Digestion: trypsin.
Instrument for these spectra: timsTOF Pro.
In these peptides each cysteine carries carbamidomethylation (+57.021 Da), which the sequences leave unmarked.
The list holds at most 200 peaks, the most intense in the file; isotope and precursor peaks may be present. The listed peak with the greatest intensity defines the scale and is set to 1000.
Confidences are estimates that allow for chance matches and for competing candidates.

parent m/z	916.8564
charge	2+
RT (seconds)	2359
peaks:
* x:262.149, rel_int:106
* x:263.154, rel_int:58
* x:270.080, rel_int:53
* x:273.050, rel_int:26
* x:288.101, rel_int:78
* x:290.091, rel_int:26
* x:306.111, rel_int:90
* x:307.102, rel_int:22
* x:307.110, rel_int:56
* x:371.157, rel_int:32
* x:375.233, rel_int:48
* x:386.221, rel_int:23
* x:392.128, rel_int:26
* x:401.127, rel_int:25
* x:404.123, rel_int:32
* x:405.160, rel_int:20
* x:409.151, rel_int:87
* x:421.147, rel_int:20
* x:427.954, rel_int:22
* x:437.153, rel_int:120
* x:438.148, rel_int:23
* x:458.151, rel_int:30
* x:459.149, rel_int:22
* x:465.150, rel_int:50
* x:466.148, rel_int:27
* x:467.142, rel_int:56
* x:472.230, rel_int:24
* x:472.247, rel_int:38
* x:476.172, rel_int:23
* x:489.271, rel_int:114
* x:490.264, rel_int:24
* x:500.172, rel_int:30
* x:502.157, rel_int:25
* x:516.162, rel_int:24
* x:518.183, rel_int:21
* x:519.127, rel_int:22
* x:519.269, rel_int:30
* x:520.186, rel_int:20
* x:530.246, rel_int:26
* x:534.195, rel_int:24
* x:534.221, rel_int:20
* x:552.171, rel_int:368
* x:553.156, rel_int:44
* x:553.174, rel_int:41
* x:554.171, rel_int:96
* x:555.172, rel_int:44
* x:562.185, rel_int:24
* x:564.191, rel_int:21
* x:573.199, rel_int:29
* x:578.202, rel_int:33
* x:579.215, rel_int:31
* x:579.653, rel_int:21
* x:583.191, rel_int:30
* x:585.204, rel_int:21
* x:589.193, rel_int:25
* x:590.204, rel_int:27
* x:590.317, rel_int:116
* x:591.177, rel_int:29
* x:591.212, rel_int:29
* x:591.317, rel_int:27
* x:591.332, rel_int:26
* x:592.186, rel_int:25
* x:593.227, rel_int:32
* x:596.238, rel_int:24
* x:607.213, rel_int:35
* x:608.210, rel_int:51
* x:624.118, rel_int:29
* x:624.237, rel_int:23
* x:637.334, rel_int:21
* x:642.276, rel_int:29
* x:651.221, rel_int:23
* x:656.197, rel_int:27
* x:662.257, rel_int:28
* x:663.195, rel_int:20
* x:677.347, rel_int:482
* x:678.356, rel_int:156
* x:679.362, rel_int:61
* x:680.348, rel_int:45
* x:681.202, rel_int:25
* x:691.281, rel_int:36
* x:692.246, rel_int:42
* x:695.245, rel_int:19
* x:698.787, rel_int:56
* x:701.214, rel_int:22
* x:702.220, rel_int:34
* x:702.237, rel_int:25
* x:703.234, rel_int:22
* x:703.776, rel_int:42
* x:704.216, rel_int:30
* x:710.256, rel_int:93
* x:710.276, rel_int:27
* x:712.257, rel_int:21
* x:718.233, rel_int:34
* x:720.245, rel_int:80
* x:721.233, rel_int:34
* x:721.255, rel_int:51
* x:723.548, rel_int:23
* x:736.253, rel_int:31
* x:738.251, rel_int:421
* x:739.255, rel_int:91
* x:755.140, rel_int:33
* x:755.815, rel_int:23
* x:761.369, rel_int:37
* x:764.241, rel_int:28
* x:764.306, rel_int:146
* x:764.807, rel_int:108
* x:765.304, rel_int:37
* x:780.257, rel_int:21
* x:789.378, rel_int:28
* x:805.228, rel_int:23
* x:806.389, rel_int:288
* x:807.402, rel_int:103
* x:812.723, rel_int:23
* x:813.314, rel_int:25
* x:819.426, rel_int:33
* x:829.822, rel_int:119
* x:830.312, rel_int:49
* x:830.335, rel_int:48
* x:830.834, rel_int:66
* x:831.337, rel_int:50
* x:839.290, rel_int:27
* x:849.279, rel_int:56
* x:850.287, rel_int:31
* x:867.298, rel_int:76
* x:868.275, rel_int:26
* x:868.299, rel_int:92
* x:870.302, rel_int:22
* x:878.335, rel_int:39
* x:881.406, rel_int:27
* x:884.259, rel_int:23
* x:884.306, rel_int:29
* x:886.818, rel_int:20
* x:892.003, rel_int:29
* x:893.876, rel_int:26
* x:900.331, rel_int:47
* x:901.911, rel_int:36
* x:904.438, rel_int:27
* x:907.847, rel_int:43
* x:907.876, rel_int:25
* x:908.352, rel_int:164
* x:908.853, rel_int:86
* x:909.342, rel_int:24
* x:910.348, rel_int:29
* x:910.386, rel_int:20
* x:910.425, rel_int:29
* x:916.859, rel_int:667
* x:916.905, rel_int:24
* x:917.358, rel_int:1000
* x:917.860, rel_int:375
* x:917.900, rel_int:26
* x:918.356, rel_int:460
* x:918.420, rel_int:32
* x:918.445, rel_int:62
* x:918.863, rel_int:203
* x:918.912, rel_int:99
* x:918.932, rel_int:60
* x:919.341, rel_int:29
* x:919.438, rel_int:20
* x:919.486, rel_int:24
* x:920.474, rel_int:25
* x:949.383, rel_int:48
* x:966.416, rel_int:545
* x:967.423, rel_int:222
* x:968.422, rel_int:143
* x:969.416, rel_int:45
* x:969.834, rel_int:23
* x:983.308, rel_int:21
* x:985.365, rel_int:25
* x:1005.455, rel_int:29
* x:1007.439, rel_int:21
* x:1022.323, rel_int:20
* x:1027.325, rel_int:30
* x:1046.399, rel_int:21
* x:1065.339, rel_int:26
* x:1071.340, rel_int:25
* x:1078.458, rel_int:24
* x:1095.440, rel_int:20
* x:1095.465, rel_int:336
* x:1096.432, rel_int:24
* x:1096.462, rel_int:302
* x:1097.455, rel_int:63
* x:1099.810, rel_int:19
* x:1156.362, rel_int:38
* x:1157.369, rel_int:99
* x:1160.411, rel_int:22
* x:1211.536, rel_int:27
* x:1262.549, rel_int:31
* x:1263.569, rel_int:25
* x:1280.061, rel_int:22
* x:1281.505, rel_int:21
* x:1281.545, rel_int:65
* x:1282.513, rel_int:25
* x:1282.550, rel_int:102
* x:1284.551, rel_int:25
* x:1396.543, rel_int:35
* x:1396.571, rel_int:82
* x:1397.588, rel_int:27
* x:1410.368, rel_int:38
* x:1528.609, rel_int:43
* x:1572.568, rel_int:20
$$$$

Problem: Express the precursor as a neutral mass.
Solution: Mass (neutral) 1831.698 Da, computed as (m/z − 1.00728) × 2.

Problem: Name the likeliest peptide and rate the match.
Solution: SSMMDWECESTNISR
How sure: very strong

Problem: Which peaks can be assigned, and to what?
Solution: 262.149 y2, 288.101 b3-H2O, 306.111 b3, 375.233 y3, 409.151 a4, 437.153 b4, 472.247 y4-NH3, 489.271 y4, 552.171 b5, 553.174 b5 M+1, 564.191 MMDW internal, 590.317 y5, 591.177 DWEC internal, 591.317 y5 M+1, 677.347 y6, 678.356 y6 M+1, 679.362 y6 M+2, 698.787 y11^2, 710.256 a6, 720.245 b6-H2O, 721.255 b6-H2O M+1, 738.251 b6, 739.255 b6 M+1, 764.306 y12^2, 764.807 y12^2 M+1, 765.304 y12^2 M+2, 789.378 y7-NH3, 806.389 y7, 829.822 y13^2, 849.279 b7-H2O, 850.287 b7-H2O M+1, 867.298 b7, 907.847 precursor-H2O^2, 908.352 precursor-NH3^2, 908.853 precursor-NH3^2 M+1, 916.859 precursor^2, 917.358 precursor^2 M+1, 917.860 precursor^2 M+2, 918.356 precursor^2 M+3, 949.383 y8-NH3, 966.416 y8, 967.423 y8 M+1, 968.422 y8 M+2, 1027.325 b8, 1078.458 y9-NH3, 1095.465 y9, 1096.462 y9 M+1, 1156.362 b9, 1281.545 y10, 1282.550 y10 M+1, 1396.571 y11

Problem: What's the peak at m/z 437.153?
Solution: Peak m/z 437.153 -> b4: the first 4 residues (SSMM), charge 1+.

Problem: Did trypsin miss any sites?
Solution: None were missed.

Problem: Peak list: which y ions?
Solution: y2, y3, y4, y5, y6, y7, y8, y9, y10, y11, y12 and y13.

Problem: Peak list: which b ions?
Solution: b3, b4, b5, b6, b7, b8 and b9.